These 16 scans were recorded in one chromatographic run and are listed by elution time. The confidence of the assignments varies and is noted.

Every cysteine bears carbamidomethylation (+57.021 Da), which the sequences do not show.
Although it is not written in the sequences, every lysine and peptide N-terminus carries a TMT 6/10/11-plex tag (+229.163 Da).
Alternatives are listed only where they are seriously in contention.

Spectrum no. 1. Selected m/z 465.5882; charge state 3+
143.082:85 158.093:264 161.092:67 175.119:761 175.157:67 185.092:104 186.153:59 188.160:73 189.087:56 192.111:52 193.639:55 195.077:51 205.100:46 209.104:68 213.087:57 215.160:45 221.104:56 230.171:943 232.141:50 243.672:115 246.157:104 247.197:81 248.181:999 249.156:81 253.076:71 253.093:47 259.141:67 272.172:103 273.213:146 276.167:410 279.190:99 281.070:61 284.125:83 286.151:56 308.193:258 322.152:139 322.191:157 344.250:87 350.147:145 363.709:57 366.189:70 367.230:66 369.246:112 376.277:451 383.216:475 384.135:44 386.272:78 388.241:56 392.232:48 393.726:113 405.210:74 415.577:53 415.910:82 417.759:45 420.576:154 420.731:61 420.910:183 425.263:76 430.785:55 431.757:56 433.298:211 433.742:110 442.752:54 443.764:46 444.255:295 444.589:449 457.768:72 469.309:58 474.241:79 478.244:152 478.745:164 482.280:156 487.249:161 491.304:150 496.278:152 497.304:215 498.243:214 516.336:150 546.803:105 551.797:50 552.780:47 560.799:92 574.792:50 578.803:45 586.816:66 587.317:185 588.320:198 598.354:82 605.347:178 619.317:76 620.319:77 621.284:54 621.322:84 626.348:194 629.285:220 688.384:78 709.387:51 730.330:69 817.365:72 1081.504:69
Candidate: RQEM(ox)NDK, 90%
Calculated monoisotopic mass: 1393.7389 Da | Share of listed intensity explained: 26% | Cleavages seen: 5 of 6 | Order not fixed by the main ion series: Q2-E3
Identified fragments:
b1++: 193.639
whole tag: 230.171
y2++: 246.157
b2-NH3++: 249.156
b3++: 322.191
y1: 376.277
b1: 386.272
precursor-CH4SO+++: 444.255
precursor-CH4SO+++ 13C: 444.589
y2: 491.304
b2-NH3: 497.304
y3-NH3: 588.320
y3: 605.347
b3-NH3: 626.348
y4-CH4SO: 688.384

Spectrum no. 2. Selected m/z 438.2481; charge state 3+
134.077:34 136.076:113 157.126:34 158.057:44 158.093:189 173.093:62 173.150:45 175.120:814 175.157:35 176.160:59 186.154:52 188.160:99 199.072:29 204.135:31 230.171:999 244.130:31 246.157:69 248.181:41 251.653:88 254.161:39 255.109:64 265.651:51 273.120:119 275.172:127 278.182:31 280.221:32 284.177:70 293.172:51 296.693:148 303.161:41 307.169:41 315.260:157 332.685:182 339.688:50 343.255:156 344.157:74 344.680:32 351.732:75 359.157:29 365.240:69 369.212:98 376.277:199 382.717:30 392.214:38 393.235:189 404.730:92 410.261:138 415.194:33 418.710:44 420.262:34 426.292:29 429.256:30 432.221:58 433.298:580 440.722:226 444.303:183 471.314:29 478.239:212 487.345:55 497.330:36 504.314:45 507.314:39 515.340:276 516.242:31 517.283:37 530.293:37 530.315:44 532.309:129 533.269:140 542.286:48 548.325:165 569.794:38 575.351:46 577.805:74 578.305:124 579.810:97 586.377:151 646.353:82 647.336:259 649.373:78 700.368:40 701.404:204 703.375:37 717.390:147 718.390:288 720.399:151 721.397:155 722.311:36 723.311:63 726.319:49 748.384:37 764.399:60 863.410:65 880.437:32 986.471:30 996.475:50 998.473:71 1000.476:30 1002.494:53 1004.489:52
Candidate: YRDTDGK, 99%
Calculated monoisotopic mass: 1311.7189 Da | Share of listed intensity explained: 35% | Cleavages seen: 6 of 6 | Order not fixed by the main ion series: none
Identified fragments:
Imm-Y: 136.076
whole tag: 230.171
b2++: 275.172
b3++: 332.685
a1: 365.240
y1: 376.277
b1: 393.235
y2: 433.298
b5++: 440.722
y3-H2O: 530.315
b2-NH3: 532.309
y3: 548.325
b3-H2O: 646.353
b3-NH3: 647.336
y4: 649.373
b4-NH3: 748.384
y5: 764.399
b5-NH3: 863.410
b5: 880.437

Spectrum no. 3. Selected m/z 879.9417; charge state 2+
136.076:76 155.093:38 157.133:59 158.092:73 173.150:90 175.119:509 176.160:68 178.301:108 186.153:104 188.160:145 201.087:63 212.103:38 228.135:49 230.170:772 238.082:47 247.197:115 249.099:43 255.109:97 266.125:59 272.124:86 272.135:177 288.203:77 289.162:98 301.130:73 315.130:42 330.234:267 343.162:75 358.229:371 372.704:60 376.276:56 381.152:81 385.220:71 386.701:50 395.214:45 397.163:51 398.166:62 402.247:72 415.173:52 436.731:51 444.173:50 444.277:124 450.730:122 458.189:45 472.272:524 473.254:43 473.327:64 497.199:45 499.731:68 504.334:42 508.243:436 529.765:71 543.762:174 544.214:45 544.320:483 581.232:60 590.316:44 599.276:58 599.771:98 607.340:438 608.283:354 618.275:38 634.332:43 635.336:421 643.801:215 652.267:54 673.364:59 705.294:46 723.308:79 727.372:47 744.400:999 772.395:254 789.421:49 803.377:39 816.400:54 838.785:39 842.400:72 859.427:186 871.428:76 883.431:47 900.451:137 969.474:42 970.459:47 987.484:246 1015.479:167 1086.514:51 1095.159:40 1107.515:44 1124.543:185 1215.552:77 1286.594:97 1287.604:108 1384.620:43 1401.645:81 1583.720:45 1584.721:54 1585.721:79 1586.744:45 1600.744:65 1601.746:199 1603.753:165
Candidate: QNYHQDAEAAINR, 99%
Calculated monoisotopic mass: 1757.8648 Da | Share of listed intensity explained: 76% | Cleavages seen: 12 of 12 | Order not fixed by the main ion series: none
Identified fragments:
Imm-Y: 136.076
y1-NH3: 158.092
y1: 175.119
AE internal: 201.087
IN internal: 228.135
whole tag: 230.170
HQ internal: 266.125
AEA internal: 272.124
y2-NH3: 272.135
y2: 289.162
YH internal: 301.130
QDA internal: 315.130
a1: 330.234
AEAA internal: 343.162
b1: 358.229
y7++: 372.704
HQD internal: 381.152
y3-NH3: 385.220
y3: 402.247
NYH internal: 415.173
QDAE internal: 444.173
a2: 444.277
b2: 472.272
b6-NH3++: 499.731
b6++: 508.243
b7++: 543.762
YHQD internal: 544.214
y5: 544.320
b8-H2O++: 599.276
b8-NH3++: 599.771
a3: 607.340
b8++: 608.283
b3: 635.336
b9++: 643.801
y6: 673.364
y7-NH3: 727.372
y7: 744.400
b4: 772.395
y8-NH3: 842.400
y8: 859.427
precursor-NH3++: 871.428
b5-NH3: 883.431
b5: 900.451
y9-H2O: 969.474
y9-NH3: 970.459
y9: 987.484
b6: 1015.479
b7: 1086.514
y10-NH3: 1107.515
y10: 1124.543
b8: 1215.552
b9: 1286.594
y11: 1287.604
y12-NH3: 1384.620
y12: 1401.645

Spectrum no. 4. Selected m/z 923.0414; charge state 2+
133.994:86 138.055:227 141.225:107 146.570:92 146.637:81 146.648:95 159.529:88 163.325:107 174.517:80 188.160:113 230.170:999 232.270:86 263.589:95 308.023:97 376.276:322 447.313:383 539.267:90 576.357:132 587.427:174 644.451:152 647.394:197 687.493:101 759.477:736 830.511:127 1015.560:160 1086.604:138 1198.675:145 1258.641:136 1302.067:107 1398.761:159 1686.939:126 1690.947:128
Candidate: KGDAPAAEAEAK, 99%
Calculated monoisotopic mass: 1844.0612 Da | Share of listed intensity explained: 67% | Cleavages seen: 8 of 11 | Order not fixed by the main ion series: P5-E8
Identified fragments:
whole tag: 230.170
y1: 376.276
y2: 447.313
y3: 576.357
b1: 587.427
b2: 644.451
y4: 647.394
b3: 759.477
b4: 830.511
y8: 1015.560
y9: 1086.604
b8: 1198.675
y11: 1258.641
b10: 1398.761

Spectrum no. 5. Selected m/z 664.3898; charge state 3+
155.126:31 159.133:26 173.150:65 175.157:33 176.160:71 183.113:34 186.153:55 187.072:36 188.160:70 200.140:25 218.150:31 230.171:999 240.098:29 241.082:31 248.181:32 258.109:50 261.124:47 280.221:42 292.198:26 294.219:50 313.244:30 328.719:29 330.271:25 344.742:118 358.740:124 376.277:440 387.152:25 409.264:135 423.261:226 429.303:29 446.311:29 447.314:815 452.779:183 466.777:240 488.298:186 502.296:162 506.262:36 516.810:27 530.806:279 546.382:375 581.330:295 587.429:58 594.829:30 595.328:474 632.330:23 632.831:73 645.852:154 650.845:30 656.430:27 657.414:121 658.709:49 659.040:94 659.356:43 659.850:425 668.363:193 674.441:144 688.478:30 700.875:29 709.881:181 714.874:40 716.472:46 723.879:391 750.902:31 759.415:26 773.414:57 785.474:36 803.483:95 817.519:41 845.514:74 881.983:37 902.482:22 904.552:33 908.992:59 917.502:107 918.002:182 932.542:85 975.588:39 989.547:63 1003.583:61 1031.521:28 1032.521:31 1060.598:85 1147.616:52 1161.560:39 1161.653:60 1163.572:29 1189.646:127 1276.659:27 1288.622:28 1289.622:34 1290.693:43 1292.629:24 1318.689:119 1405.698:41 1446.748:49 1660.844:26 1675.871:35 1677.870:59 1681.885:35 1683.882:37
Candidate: KETDDIDSPKR, 30%
Identified fragments:
whole tag: 230.171
b1++: 294.219
b2++: 358.740
b3++: 409.264
b4++: 466.777
b1: 587.429
precursor-NH3+++: 658.709
precursor-NH3+++ 13C: 659.040
a2: 688.478
b2: 716.472
b3: 817.519
a4: 904.552
b4: 932.542
Probably co-isolated: KEESAGEEQVAK [z=3] - y1 376.277, y2 447.314, y3 546.382, y4 674.441, y5 803.483, b3 845.514, y7 989.547, b5 1003.583, y9 1147.616, b7 1189.646, y10 1276.659, b8 1318.689, y11 1405.698, b9 1446.748

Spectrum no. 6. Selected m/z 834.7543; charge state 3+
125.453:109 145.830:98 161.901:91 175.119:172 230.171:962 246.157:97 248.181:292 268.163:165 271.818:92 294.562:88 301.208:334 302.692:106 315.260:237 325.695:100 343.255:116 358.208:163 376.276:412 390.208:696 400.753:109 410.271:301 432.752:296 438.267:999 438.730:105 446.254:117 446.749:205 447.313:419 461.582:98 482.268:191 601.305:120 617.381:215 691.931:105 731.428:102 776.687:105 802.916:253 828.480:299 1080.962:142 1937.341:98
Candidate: AHPPM(ox)IAVGSDDSSPNSM(ox)AK, 90%
Calculated monoisotopic mass: 2501.2296 Da | Share of listed intensity explained: 62% | Cleavages seen: 8 of 19 | Order not fixed by the main ion series: P4-M5, V8-M18
Identified fragments:
whole tag: 230.171
b3++: 268.163
b1: 301.208
y1: 376.276
b5++: 390.208
a2: 410.271
b2: 438.267
b6++: 446.749
y2: 447.313
b7++: 482.268
y4-CH4SO: 617.381
y5-CH4SO: 731.428
y6-CH4SO: 828.480

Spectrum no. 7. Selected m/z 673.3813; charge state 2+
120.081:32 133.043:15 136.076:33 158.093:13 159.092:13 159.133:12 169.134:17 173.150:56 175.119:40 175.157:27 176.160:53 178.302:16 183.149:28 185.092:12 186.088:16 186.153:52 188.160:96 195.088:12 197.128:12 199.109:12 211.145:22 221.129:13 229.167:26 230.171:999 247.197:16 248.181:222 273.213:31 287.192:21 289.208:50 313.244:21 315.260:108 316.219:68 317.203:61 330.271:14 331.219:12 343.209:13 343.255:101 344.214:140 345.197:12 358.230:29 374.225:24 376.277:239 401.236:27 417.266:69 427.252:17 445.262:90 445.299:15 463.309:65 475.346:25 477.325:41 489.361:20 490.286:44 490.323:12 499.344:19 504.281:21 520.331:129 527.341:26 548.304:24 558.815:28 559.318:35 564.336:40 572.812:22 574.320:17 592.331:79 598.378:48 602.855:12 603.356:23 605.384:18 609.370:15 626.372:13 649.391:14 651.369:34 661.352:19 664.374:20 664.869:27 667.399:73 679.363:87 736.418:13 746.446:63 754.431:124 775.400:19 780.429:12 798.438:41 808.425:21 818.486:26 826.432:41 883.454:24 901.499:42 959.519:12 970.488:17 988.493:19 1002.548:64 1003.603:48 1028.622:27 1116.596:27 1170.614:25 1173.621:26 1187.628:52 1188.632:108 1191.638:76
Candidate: NTFSFGSK, 99%
Calculated monoisotopic mass: 1344.7443 Da | Share of listed intensity explained: 53% | Cleavages seen: 7 of 7 | Order not fixed by the main ion series: none
Identified fragments:
Imm-F: 120.081
whole tag: 230.171
a1: 316.219
b1: 344.214
y1: 376.277
a2: 417.266
b2-H2O: 427.252
b2: 445.262
y2-H2O: 445.299
y2: 463.309
y3: 520.331
a3: 564.336
b3-H2O: 574.320
b3: 592.331
y4-H2O: 649.391
a4: 651.369
b4-H2O: 661.352
precursor-H2O++: 664.374
precursor-NH3++: 664.869
y4: 667.399
b4: 679.363
y5-H2O: 736.418
y5: 754.431
a5: 798.438
b5-H2O: 808.425
b5: 826.432
b6: 883.454
y6: 901.499
b7: 970.488
y7: 1002.548

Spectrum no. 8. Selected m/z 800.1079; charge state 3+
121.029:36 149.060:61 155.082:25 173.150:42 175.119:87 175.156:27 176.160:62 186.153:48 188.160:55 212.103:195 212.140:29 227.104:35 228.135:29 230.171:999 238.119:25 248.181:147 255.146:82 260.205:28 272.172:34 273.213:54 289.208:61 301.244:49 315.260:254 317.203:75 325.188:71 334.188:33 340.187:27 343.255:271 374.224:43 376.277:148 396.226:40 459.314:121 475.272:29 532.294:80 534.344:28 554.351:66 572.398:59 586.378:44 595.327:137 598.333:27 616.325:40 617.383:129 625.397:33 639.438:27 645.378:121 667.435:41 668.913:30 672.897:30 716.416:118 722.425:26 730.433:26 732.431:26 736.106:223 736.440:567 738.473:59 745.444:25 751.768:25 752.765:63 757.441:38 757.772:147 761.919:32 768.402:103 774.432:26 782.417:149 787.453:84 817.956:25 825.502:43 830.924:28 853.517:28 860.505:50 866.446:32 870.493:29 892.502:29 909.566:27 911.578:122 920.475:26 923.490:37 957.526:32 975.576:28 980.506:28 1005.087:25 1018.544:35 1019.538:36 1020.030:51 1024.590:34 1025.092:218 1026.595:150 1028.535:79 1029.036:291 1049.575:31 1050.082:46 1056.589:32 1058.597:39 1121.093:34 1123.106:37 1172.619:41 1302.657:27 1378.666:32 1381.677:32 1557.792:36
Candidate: LPNLASPSAEGPPRPSPGTAPR, 99%
Calculated monoisotopic mass: 2397.2967 Da | Share of listed intensity explained: 31% | Cleavages seen: 10 of 21 | Order not fixed by the main ion series: P2-N3, P7-E10, G11-R14, P15-S16, P17-A20
Identified fragments:
y1: 175.119
whole tag: 230.171
y2-NH3: 255.146
y2: 272.172
a1: 315.260
b1: 343.255
b3: 554.351
y12++: 595.327
y6: 598.333
a4: 639.438
b4: 667.435
b5: 738.473
y8: 782.417
b6: 825.502
y17++: 830.924
y18++: 866.446
y10-NH3: 1018.544
y12-NH3: 1172.619

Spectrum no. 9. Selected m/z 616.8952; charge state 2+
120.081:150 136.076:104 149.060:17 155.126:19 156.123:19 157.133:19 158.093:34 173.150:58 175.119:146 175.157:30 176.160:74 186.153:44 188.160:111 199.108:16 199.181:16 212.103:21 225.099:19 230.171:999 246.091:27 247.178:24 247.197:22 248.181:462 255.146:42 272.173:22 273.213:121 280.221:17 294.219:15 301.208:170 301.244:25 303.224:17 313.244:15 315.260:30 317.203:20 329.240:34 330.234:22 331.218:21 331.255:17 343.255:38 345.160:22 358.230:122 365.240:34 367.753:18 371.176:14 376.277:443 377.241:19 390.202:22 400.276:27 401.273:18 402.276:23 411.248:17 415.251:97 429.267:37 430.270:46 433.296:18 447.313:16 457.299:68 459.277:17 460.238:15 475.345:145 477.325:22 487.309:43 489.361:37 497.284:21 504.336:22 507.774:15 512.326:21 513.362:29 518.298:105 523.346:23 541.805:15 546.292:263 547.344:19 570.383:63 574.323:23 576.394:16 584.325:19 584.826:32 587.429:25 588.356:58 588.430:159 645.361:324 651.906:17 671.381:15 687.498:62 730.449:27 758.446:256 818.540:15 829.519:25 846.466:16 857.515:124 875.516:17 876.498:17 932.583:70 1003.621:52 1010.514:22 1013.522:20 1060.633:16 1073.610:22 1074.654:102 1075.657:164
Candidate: AGGMVLVK, 99%
Calculated monoisotopic mass: 1231.7728 Da | Share of listed intensity explained: 54% | Cleavages seen: 7 of 7 | Order not fixed by the main ion series: none
Identified fragments:
whole tag: 230.171
GGM internal: 246.091
a1: 273.213
b1: 301.208
a2: 330.234
GGMV internal: 345.160
b2: 358.230
y1: 376.277
b3: 415.251
y2: 475.345
a4: 518.298
b4: 546.292
y3: 588.430
b5: 645.361
y4: 687.498
a6: 730.449
b6: 758.446
y5: 818.540
a7: 829.519
b7: 857.515
y7: 932.583

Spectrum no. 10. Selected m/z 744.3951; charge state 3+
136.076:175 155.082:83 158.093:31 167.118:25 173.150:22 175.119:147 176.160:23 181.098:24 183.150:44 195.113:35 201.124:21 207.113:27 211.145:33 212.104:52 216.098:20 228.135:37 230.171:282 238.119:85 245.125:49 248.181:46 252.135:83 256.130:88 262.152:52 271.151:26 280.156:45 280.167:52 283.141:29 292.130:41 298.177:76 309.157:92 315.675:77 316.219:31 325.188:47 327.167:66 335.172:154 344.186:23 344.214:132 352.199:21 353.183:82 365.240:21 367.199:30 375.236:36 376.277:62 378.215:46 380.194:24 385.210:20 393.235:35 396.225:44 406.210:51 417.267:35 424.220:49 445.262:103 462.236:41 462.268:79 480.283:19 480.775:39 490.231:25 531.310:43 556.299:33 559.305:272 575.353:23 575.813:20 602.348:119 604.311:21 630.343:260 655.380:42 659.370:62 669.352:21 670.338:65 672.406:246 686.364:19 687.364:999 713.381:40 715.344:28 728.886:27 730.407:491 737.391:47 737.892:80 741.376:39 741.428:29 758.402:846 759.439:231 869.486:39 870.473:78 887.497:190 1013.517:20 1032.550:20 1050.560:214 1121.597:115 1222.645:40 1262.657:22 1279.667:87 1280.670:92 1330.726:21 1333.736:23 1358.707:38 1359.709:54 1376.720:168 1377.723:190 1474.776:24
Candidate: NTNAGAPPGTAYQSPLSLSR, 99%
Calculated monoisotopic mass: 2230.1545 Da | Share of listed intensity explained: 83% | Cleavages seen: 19 of 19 | Order not fixed by the main ion series: none
Identified fragments:
Imm-Y: 136.076
PG internal: 155.082
y1-NH3: 158.093
PP-CO internal: 167.118
y1: 175.119
PL-CO internal: 183.150
PP internal: 195.113
LS internal: 201.124
PL internal: 211.145
TN internal: 216.098
whole tag: 230.171
PGT-H2O internal: 238.119
y2-NH3: 245.125
PPG internal: 252.135
PGT internal: 256.130
y2: 262.152
SPL-H2O internal: 280.167
YQ internal: 292.130
SPL internal: 298.177
a1: 316.219
PGTA internal: 327.167
b1: 344.214
PPGT internal: 353.183
y3: 375.236
SPLS internal: 385.210
a2: 417.267
PPGTA internal: 424.220
b2: 445.262
y4: 462.268
PGTAY internal: 490.231
a3: 531.310
b3: 559.305
y5: 575.353
a4: 602.348
b4: 630.343
y6-NH3: 655.380
a5: 659.370
b5-H2O: 669.352
b5-NH3: 670.338
y6: 672.406
b5: 687.364
a6: 730.407
y14++: 737.391
y14++ 13C: 737.892
b6-NH3: 741.376
y7-H2O: 741.428
b6: 758.402
y7: 759.439
y8-H2O: 869.486
y8-NH3: 870.473
y8: 887.497
y9-H2O: 1032.550
y9: 1050.560
y10: 1121.597
y11: 1222.645
y12: 1279.667
y12 13C: 1280.670
y13-H2O: 1358.707
y13-H2O 13C: 1359.709
y13: 1376.720
y13 13C: 1377.723

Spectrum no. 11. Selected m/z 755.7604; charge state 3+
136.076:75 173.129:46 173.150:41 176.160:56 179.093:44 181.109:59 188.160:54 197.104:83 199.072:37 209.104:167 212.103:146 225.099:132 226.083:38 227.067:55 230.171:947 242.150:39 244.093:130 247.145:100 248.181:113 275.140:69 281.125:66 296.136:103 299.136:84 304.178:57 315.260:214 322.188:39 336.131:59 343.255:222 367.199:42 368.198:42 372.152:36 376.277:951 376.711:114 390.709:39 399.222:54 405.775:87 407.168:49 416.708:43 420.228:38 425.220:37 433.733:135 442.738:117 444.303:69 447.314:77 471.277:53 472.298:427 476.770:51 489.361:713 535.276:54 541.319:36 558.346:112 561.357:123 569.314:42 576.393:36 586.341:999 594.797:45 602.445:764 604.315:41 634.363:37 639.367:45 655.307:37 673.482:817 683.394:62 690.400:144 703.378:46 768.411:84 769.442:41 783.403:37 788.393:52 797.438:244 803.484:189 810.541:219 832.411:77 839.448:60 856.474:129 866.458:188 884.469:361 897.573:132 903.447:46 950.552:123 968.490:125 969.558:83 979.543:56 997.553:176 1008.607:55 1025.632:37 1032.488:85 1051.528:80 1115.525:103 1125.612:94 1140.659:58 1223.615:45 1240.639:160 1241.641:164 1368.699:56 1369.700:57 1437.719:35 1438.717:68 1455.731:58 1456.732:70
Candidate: IENPNSLQDQSHALLK, 99%
Calculated monoisotopic mass: 2264.2530 Da | Share of listed intensity explained: 76% | Cleavages seen: 15 of 15 | Order not fixed by the main ion series: none
Identified fragments:
HA-CO internal: 181.109
SH-CO internal: 197.104
HA internal: 209.104
NP internal: 212.103
SH internal: 225.099
EN-H2O internal: 226.083
whole tag: 230.171
LQ internal: 242.150
EN internal: 244.093
PNS-H2O internal: 281.125
SHA internal: 296.136
PNS internal: 299.136
a1: 315.260
HAL internal: 322.188
b1: 343.255
QDQ internal: 372.152
y1: 376.277
y5++: 405.775
a2: 444.303
b2: 472.298
y2: 489.361
a3: 558.346
b3-NH3: 569.314
b3: 586.341
y3: 602.445
PNSLQD internal: 655.307
y4: 673.482
b4: 683.394
a5: 769.442
b12-NH3++: 788.393
b5: 797.438
y5: 810.541
b13++: 832.411
a6: 856.474
b6-H2O: 866.458
b6: 884.469
y6: 897.573
a7: 969.558
b7-H2O: 979.543
b7: 997.553
y7-NH3: 1008.607
y7: 1025.632
b8: 1125.612
y8: 1140.659
b9-NH3: 1223.615
b9: 1240.639
b9 13C: 1241.641
b10: 1368.699
b10 13C: 1369.700
b11-H2O: 1437.719
b11-NH3: 1438.717
b11: 1455.731
b11 13C: 1456.732
Probably co-isolated: GM(ox)TPAEAEM(ox)HFLENAK [z=3] - y2 447.314, b3 535.276, y3 561.357, y4 690.400, y5 803.484, b7 903.447, y6 950.552, b8 1032.488

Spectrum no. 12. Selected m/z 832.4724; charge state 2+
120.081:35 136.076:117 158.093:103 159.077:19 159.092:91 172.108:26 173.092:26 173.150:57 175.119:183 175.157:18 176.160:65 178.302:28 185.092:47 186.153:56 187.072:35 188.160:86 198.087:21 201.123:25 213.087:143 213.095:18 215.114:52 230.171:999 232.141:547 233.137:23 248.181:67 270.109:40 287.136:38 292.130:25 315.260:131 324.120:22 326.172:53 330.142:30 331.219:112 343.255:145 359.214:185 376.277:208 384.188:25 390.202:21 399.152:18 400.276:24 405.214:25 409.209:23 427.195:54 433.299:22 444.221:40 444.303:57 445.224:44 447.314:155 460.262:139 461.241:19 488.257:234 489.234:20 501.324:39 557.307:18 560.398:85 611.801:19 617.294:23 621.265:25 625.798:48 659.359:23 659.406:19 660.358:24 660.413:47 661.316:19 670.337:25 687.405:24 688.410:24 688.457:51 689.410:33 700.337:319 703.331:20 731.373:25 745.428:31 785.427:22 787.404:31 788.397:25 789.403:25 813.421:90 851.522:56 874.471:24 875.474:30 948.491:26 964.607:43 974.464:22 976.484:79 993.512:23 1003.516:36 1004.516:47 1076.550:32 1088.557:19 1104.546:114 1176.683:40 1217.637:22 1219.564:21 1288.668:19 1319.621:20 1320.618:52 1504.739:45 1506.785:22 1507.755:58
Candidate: EEPDIYQIAK, 99%
Calculated monoisotopic mass: 1662.9234 Da | Share of listed intensity explained: 48% | Cleavages seen: 8 of 9 | Order not fixed by the main ion series: P3-D4
Identified fragments:
Imm-Y: 136.076
whole tag: 230.171
PDI internal: 326.172
a1: 331.219
b1: 359.214
y1: 376.277
IYQ internal: 405.214
y2: 447.314
a2: 460.262
b2: 488.257
PDIY internal: 489.234
y3: 560.398
PDIYQ internal: 617.294
y4: 688.457
b4: 700.337
a5: 785.427
b5: 813.421
y5: 851.522
a6: 948.491
y6: 964.607
b6: 976.484
a7: 1076.550
b7: 1104.546
y8: 1176.683
b8: 1217.637
b9: 1288.668

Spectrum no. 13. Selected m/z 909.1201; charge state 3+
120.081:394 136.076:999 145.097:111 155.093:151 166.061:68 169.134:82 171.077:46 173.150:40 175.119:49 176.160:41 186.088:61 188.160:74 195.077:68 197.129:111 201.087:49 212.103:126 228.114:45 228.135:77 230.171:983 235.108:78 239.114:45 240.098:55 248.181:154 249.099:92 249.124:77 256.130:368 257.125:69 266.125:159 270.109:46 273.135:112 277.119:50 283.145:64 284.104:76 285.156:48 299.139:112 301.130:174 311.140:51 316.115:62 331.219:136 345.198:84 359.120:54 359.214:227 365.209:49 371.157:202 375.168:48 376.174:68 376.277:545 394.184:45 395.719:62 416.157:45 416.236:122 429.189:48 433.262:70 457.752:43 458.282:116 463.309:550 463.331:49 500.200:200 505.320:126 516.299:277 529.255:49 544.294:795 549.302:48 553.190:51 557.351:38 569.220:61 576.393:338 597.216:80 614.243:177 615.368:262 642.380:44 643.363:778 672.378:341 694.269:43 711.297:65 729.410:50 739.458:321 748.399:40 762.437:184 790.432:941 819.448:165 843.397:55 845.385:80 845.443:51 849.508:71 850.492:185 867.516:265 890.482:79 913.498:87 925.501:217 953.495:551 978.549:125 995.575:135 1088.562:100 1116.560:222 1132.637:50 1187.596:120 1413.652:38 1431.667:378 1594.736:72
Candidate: DLVDFASTSQAFGEDPSSHEK, 90%
Calculated monoisotopic mass: 2724.3284 Da | Share of listed intensity explained: 19% | Cleavages seen: 11 of 20 | Order not fixed by the main ion series: S7-D15, P16-S17
Identified fragments:
Imm-F: 120.081
whole tag: 230.171
b1: 345.198
y4++: 365.209
y1: 376.277
b2: 458.282
y2: 505.320
b3: 557.351
y3: 642.380
b4: 672.378
y4: 729.410
b5: 819.448
b6: 890.482
y6: 913.498
Probably co-isolated: EGQVFYYAEDYHQQYLSK [z=3] - b2 416.236, y2 463.309, b3 544.294, y3 576.393, b4 643.363, y4 739.458, b5 790.432, y5 867.516, b6 953.495, y6 995.575, b7 1116.560, y7 1132.637, b8 1187.596, b10 1431.667, b11 1594.736

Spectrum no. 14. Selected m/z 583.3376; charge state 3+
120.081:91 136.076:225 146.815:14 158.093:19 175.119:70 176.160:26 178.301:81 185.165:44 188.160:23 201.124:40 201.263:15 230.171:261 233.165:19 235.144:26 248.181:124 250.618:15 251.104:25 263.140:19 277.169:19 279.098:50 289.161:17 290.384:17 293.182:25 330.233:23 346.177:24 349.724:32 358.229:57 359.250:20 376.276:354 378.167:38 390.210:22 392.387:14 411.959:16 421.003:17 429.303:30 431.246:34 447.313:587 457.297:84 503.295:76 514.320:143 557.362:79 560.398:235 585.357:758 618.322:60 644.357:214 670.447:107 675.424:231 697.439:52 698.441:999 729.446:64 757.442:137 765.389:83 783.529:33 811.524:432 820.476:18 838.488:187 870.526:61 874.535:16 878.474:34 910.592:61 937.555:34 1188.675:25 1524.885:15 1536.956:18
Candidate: NSVGGLLLFDITNR, 90%
Calculated monoisotopic mass: 1746.9831 Da | Share of listed intensity explained: 18% | Cleavages seen: 10 of 13 | Order not fixed by the main ion series: N1-S2, V3-G5
Identified fragments:
Imm-F: 120.081
y1-NH3: 158.093
y1: 175.119
whole tag: 230.171
y2: 289.161
y3: 390.210
b2: 431.246
y4: 503.295
y5: 618.322
b5: 644.357
a6: 729.446
b6: 757.442
y6: 765.389
b7: 870.526
y7: 878.474
Probably co-isolated: GAVGALLVYDIAK [z=3] - b2 358.229, y1 376.276, y2 447.313, b3 457.297, b4 514.320, y3 560.398, b5 585.357, y4 675.424, b6 698.441, b7 811.524, y5 838.488, b8 910.592, y6 937.555

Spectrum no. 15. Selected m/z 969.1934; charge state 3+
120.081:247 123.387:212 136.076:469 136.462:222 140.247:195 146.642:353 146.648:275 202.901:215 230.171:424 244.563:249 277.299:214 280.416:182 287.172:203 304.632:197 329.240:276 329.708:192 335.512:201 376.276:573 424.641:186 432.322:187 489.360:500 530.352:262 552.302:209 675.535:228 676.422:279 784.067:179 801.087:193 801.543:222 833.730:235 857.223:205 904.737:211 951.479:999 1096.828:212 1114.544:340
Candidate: VVTFCDYAQNTFQVTTGGVVLK, 90%
Calculated monoisotopic mass: 2904.5461 Da | Share of listed intensity explained: 45% | Cleavages seen: 7 of 21 | Order not fixed by the main ion series: V2-F4, C5-D6, A8-T16, G17-V20
Identified fragments:
Imm-F: 120.081
Imm-Y: 136.076
whole tag: 230.171
b1: 329.240
y1: 376.276
y2: 489.360
b4: 676.422
y6: 801.543
b6: 951.479
b7: 1114.544

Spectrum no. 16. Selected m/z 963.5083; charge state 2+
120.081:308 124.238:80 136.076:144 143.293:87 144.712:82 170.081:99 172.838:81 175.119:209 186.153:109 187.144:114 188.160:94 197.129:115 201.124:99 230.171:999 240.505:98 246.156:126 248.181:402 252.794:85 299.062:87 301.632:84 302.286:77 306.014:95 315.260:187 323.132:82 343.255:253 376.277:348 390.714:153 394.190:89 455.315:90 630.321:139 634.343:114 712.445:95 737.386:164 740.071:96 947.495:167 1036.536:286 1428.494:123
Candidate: LFCSLEGLFPASEAR, 99%
Calculated monoisotopic mass: 1924.9920 Da | Share of listed intensity explained: 47% | Cleavages seen: 7 of 14 | Order not fixed by the main ion series: F2-S4, L5-E6, L8-F9, P10-E13
Identified fragments:
Imm-F: 120.081
y1: 175.119
whole tag: 230.171
y2: 246.156
a1: 315.260
b1: 343.255
y6: 630.321
b4: 737.386
y9: 947.495
b7: 1036.536

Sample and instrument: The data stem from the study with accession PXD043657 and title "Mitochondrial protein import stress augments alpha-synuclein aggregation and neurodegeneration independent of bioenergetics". The origin of the sample is Mus musculus. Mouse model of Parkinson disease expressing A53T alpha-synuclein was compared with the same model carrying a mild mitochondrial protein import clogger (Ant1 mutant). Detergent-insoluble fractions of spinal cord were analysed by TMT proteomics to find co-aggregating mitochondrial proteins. Experimental condition: material: spinal cord, Triton X-100 insoluble fraction; extract: 0.5% Triton X-100 insoluble fraction. Proteins were cut into peptides with trypsin. What were the spectra measured on? Orbitrap Fusion Lumos.